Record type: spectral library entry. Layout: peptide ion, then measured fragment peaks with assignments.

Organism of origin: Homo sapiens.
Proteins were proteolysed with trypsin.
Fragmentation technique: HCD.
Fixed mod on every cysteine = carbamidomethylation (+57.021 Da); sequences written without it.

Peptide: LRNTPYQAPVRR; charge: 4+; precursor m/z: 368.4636
101.07 13 Q immonium
110.07 33
112.09 11 R-NH3 immonium
115.09 8
116.07 8
120.04 9
120.08 13
129.07 11
129.10 19
136.08 100 Y immonium
137.12 18
147.11 13
155.08 10
158.09 7 y1-NH3
169.13 16
175.12 49 y1
175.15 13
181.10 7
185.13 12
196.14 51
197.13 42
204.18 24
214.16 20
215.11 8
220.14 7
224.14 15
229.15 14
232.14 50
233.13 11
235.14 11
237.12 24
247.15 8
247.64 10
253.17 17 b2-NH3
255.66 8 y4-NH3++
264.17 11 y4++
270.19 8 b2
299.69 17 y5++
331.21 35
354.72 10
355.17 7
355.21 21 y6-NH3++
359.21 71
361.87 9
363.72 34 y6++
384.24 17 b3
401.88 16
402.22 28
413.26 7 y3-NH3
419.24 8
441.26 15
445.25 58 y7++
456.57 12
457.29 12 a4
485.28 20 b4
493.78 47 y8++
494.27 88
510.31 10 y4-NH3
527.34 12 y4
534.29 17
540.28 13
581.35 10 y5-NH3
599.36 20
633.36 9
Est. probability: 99%